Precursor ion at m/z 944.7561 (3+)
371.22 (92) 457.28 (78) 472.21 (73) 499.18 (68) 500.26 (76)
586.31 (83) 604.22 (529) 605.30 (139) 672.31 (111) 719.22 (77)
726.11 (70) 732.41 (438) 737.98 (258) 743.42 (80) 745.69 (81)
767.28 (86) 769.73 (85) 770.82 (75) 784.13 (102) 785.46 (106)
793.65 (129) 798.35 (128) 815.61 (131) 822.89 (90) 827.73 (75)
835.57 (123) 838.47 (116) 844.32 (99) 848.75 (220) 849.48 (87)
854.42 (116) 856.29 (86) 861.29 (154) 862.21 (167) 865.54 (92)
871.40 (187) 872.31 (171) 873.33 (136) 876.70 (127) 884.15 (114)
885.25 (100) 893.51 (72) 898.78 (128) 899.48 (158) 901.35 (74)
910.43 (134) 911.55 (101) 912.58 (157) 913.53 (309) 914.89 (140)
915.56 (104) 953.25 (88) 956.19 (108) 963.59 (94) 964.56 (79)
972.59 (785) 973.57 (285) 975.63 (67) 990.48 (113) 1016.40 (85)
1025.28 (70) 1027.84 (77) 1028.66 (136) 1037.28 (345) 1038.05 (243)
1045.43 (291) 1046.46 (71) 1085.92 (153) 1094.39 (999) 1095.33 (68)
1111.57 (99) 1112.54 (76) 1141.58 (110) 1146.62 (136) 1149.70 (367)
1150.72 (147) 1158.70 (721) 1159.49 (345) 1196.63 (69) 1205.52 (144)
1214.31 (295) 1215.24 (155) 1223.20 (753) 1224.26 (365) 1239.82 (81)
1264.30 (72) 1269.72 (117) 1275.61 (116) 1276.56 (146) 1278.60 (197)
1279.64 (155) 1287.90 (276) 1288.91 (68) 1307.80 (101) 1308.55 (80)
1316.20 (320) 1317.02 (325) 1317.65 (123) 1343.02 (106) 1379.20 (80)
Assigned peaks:
  604.22 y5
  732.41 y6 +K
  1045.43 y9 +LAE
  1146.62 y10 +T
  1275.61 y11 +E
  737.98 y13(2+) +AK
  972.59 y18(2+)
  1037.28 y19(2+) +E
  1094.39 y20(2+) +N
  1158.70 y21(2+) +E
  1223.20 y22(2+) +E
  1287.90 y23(2+) +E
  1316.20 y24(2+) +G
  990.48 b9
  1343.02 b25(2+)
  499.18 b5-H2O
  500.26 b5-NH3
  871.40 b8-H2O
  844.32 y7-NH3 or b16(2+)
  861.29 y7 or a8
  1214.31 b23(2+) or y22-H2O(2+)
  1278.60 b24(2+) or y23-H2O(2+)
  605.30 y5+i
  1046.46 y9+i
First choice: SNGEEENETPAAEAKETLAEKPTEEE
Estimated confidence: near certain, 99%
Competing matches: none
Modified residues: none
Molecular formula: C115H182N30O53
Error: -0.1 ppm
Explained intensity: 44%
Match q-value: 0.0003
Protein's organism: Trypanosoma cruzi
Observed mass: 2831.246 Da

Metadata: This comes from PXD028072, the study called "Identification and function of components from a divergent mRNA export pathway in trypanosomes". Taxon: Trypanosoma cruzi Dm28c. Sample conditions: strain: Dm28c; treatment: pull-down bait TcSub2. Digestion protease: trypsin. The spectra were recorded on LTQ Orbitrap XL ETD. Fragments were measured at unit resolution, so match them within 0.5 m/z.